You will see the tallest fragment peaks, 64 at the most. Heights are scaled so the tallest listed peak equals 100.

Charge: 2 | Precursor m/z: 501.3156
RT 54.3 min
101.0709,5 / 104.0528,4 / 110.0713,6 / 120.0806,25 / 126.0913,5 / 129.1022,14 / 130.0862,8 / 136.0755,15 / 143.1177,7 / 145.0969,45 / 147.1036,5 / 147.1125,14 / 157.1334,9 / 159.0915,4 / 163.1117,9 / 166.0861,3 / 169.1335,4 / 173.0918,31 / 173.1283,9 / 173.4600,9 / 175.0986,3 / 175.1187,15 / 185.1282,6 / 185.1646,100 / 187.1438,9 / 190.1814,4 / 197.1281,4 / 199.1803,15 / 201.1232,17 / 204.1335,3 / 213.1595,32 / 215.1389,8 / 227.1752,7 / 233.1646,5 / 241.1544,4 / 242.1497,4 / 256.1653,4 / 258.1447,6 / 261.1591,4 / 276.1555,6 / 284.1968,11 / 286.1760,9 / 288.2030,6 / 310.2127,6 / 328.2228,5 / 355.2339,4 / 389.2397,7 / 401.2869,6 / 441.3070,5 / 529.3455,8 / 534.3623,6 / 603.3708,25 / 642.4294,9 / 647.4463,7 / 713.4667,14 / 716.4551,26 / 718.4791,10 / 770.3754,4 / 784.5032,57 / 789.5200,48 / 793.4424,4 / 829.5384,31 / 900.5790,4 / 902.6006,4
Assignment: TALITLLEK
Estimated confidence: low
Could also be: TAILTLIEK - low
Measured neutral mass: 1000.617 Da
Annotated peaks for the first candidate:
101.0709,5 = ? / 104.0528,4 = ? / 110.0713,6 = ? / 120.0806,25 = ? / 126.0913,5 = ? / 129.1022,14 = y1-H2O / 130.0862,8 = y1-NH3 / 136.0755,15 = ? / 143.1177,7 = ? / 145.0969,45 = a2 / 147.1036,5 = ? / 147.1125,14 = y1 / 157.1334,9 = ? / 159.0915,4 = ? / 163.1117,9 = ? / 166.0861,3 = ? / 169.1335,4 = ? / 173.0918,31 = b2 / 173.1283,9 = ? / 173.4600,9 = ? / 175.0986,3 = ? / 175.1187,15 = ? / 185.1282,6 = ? / 185.1646,100 = ? / 187.1438,9 = ? / 190.1814,4 = ? / 197.1281,4 = ? / 199.1803,15 = ? / 201.1232,17 = ? / 204.1335,3 = ? / 213.1595,32 = ? / 215.1389,8 = ? / 227.1752,7 = ? / 233.1646,5 = ? / 241.1544,4 = ? / 242.1497,4 = ? / 256.1653,4 = ? / 258.1447,6 = y2-H2O / 261.1591,4 = ? / 276.1555,6 = y2 / 284.1968,11 = ? / 286.1760,9 = b3 / 288.2030,6 = ? / 310.2127,6 = LIT-H2O internal / 328.2228,5 = LIT internal / 355.2339,4 = ? / 389.2397,7 = y3 / 401.2869,6 = ? / 441.3070,5 = LITL internal / 529.3455,8 = ? / 534.3623,6 = ? / 603.3708,25 = y5 / 642.4294,9 = ? / 647.4463,7 = ? / 713.4667,14 = ? / 716.4551,26 = y6 / 718.4791,10 = ? / 770.3754,4 = ? / 784.5032,57 = ? / 789.5200,48 = ? / 793.4424,4 = ? / 829.5384,31 = y7 / 900.5790,4 = y8 / 902.6006,4 = ?

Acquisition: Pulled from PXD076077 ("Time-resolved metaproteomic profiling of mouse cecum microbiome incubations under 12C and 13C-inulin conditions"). Enzyme used for proteolysis: trypsin. The mass spectrometer used was Orbitrap Fusion, with HCD as the fragmentation method.